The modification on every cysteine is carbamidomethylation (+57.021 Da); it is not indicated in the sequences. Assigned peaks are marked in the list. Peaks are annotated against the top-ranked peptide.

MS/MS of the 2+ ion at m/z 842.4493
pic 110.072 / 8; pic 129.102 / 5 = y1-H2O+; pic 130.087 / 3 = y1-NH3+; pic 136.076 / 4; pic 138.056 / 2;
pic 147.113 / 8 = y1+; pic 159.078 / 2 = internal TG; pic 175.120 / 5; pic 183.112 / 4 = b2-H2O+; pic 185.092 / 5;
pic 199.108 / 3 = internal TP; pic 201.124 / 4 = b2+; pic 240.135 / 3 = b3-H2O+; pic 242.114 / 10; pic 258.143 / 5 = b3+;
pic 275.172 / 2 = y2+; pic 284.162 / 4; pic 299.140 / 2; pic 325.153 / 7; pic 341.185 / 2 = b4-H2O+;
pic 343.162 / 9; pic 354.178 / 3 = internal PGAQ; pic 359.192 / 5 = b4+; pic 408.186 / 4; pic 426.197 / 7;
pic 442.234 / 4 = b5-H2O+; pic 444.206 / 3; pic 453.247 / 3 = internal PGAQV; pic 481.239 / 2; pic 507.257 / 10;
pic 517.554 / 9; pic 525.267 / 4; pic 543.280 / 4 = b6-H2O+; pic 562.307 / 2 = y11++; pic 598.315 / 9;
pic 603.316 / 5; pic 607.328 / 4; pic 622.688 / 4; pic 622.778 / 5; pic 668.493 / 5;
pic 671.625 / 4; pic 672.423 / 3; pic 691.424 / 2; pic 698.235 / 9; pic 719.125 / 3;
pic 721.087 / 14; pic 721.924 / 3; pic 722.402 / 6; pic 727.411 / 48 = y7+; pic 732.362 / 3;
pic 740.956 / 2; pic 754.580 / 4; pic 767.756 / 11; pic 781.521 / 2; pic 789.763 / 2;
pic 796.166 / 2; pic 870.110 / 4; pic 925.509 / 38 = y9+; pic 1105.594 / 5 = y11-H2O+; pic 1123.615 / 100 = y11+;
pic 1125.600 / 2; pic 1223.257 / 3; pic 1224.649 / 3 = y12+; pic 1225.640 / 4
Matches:
* VTGTTTPTPTPGAQVQK	high, 99%
Formula: C72H122N20O26
Monoisotopic mass: 1682.8839 Da
Share of listed intensity explained: 55%
Backbone bonds with an ion: 9 of 16
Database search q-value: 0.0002
Protein match: Tubulin-tyrsoine ligase-like protein, putative (Tb11.02.4640, Q384Y9)
Protein positions: 813-829
Taxon: Trypanosoma brucei
Neutral mass: 1682.884 Da

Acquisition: Biological source: Trypanosoma brucei. The sample: material: cells; time: bloodstream form. The proteins were cleaved with trypsin. The experiment used Q Exactive as its mass spectrometer. The software merged each recognised isotope cluster into one peak at charge 1.